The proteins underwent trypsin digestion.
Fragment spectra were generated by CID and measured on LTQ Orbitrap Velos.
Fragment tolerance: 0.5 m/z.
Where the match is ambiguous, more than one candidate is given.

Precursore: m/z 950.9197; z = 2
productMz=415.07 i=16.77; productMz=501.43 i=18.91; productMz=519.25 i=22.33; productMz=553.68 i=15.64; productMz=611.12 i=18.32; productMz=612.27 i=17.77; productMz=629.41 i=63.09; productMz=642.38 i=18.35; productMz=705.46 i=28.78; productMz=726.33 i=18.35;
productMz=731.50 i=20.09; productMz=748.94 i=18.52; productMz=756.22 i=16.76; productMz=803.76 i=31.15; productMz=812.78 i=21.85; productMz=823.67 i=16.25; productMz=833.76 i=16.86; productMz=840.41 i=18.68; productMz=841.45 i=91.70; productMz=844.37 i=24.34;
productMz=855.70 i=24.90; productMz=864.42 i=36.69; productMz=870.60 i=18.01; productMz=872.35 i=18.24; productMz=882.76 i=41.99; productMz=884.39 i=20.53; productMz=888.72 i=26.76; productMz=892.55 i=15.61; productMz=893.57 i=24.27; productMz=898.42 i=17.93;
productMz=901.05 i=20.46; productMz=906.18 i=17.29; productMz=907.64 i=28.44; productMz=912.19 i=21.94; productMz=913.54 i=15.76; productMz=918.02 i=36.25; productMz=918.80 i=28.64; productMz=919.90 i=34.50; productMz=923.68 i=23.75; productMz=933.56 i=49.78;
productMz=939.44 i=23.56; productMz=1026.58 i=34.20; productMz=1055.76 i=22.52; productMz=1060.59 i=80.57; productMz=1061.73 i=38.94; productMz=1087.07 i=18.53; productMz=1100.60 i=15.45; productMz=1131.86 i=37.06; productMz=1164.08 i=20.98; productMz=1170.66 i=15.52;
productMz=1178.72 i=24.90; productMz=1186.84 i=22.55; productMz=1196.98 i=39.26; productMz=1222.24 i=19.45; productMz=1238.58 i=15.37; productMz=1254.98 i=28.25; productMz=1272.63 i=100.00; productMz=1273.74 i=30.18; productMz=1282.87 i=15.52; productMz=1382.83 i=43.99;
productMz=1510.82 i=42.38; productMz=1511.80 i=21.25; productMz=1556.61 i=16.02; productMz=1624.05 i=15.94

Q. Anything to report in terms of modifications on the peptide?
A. No reportable modification.

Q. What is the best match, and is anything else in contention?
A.
1. IKEEEPDPEEWQLSGD (confident)

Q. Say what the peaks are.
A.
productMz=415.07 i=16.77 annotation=none; productMz=501.43 i=18.91 annotation=y5-H2O; productMz=519.25 i=22.33 annotation=y5; productMz=553.68 i=15.64 annotation=none; productMz=611.12 i=18.32 annotation=none; productMz=612.27 i=17.77 annotation=none; productMz=629.41 i=63.09 annotation=b5; productMz=642.38 i=18.35 annotation=none; productMz=705.46 i=28.78 annotation=y6; productMz=726.33 i=18.35 annotation=none;
productMz=731.50 i=20.09 annotation=none; productMz=748.94 i=18.52 annotation=none; productMz=756.22 i=16.76 annotation=none; productMz=803.76 i=31.15 annotation=none; productMz=812.78 i=21.85 annotation=none; productMz=823.67 i=16.25 annotation=none; productMz=833.76 i=16.86 annotation=none; productMz=840.41 i=18.68 annotation=none; productMz=841.45 i=91.70 annotation=b7; productMz=844.37 i=24.34 annotation=none;
productMz=855.70 i=24.90 annotation=none; productMz=864.42 i=36.69 annotation=none; productMz=870.60 i=18.01 annotation=none; productMz=872.35 i=18.24 annotation=none; productMz=882.76 i=41.99 annotation=none; productMz=884.39 i=20.53 annotation=none; productMz=888.72 i=26.76 annotation=none; productMz=892.55 i=15.61 annotation=none; productMz=893.57 i=24.27 annotation=none; productMz=898.42 i=17.93 annotation=none;
productMz=901.05 i=20.46 annotation=none; productMz=906.18 i=17.29 annotation=none; productMz=907.64 i=28.44 annotation=none; productMz=912.19 i=21.94 annotation=none; productMz=913.54 i=15.76 annotation=none; productMz=918.02 i=36.25 annotation=none; productMz=918.80 i=28.64 annotation=none; productMz=919.90 i=34.50 annotation=none; productMz=923.68 i=23.75 annotation=none; productMz=933.56 i=49.78 annotation=none;
productMz=939.44 i=23.56 annotation=none; productMz=1026.58 i=34.20 annotation=none; productMz=1055.76 i=22.52 annotation=none; productMz=1060.59 i=80.57 annotation=y9; productMz=1061.73 i=38.94 annotation=y9 isotope; productMz=1087.07 i=18.53 annotation=none; productMz=1100.60 i=15.45 annotation=none; productMz=1131.86 i=37.06 annotation=none; productMz=1164.08 i=20.98 annotation=none; productMz=1170.66 i=15.52 annotation=none;
productMz=1178.72 i=24.90 annotation=b10-H2O; productMz=1186.84 i=22.55 annotation=none; productMz=1196.98 i=39.26 annotation=none; productMz=1222.24 i=19.45 annotation=none; productMz=1238.58 i=15.37 annotation=none; productMz=1254.98 i=28.25 annotation=none; productMz=1272.63 i=100.00 annotation=y11; productMz=1273.74 i=30.18 annotation=y11 isotope; productMz=1282.87 i=15.52 annotation=none; productMz=1382.83 i=43.99 annotation=b11;
productMz=1510.82 i=42.38 annotation=b12; productMz=1511.80 i=21.25 annotation=b12 isotope; productMz=1556.61 i=16.02 annotation=none; productMz=1624.05 i=15.94 annotation=none

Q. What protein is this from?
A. Transcription factor Sp3 (SP3, Q02447), residues 550 to 565.

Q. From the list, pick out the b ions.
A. b5, b7, b11 and b12.